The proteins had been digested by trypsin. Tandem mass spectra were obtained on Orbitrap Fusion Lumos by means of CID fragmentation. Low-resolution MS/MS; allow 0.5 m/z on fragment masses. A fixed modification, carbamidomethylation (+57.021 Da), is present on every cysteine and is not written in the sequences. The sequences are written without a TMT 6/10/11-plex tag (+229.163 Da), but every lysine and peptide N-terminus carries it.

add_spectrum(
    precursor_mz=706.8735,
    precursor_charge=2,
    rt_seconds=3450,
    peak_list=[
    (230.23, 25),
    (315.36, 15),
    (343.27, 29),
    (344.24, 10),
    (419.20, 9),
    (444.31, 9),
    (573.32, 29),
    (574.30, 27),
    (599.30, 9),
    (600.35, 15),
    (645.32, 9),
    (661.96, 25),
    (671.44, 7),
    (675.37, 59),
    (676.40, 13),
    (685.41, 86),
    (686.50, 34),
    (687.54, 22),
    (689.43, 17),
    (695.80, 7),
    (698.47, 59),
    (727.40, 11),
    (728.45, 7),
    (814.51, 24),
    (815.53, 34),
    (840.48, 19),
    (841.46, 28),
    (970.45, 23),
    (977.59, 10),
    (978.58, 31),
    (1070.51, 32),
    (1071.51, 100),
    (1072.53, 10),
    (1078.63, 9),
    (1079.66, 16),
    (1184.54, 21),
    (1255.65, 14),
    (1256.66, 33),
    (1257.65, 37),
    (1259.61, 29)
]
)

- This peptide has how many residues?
  9 amino acid residues.

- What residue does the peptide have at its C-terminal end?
  The residue is arginine (R).

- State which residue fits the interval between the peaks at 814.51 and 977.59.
  They sit 163.08 apart, and that matches tyrosine (Y) (residue mass 163.06).

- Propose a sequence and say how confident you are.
  ITEIQYTCR
Estimated confidence: confident, 99%

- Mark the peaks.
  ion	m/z
y8	1070.51
b1	343.27
b3	573.32
b5	814.51
y6	840.48
a1	315.36
y5	727.40
b6	977.59
b2	444.31
y3-NH3	419.20
b7	1078.63
y4	599.30